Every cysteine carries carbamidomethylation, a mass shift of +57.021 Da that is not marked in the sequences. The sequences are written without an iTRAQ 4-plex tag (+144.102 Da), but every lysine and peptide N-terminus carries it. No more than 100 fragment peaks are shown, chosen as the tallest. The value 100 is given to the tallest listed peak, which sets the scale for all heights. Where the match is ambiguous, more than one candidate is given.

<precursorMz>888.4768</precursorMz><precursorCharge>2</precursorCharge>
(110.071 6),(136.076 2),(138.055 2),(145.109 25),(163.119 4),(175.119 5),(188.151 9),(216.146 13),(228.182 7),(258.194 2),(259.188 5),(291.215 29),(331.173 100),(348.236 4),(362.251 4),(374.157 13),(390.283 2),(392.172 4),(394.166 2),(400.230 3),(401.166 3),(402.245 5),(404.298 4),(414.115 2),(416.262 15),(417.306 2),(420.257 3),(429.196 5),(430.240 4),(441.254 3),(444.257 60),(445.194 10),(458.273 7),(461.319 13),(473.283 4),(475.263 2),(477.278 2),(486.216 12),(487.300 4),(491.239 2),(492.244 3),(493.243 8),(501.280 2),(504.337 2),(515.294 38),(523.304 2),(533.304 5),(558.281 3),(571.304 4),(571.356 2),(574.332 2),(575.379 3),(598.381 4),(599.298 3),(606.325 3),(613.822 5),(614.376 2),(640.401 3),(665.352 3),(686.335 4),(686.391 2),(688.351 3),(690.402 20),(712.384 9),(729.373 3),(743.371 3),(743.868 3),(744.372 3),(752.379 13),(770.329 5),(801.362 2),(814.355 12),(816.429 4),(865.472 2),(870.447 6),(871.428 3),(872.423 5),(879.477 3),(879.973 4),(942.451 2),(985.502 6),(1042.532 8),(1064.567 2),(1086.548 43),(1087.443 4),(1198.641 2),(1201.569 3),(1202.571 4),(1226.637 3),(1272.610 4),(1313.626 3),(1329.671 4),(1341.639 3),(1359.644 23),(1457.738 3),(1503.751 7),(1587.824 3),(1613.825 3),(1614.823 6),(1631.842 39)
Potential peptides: unknown

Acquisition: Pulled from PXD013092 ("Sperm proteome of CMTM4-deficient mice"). The sample analysed here came from Mus musculus. Sample details: material: sperm; itraq mix: Cmtm4 knockout and wild type. The protease used was trypsin. Analysis was carried out on Q Exactive.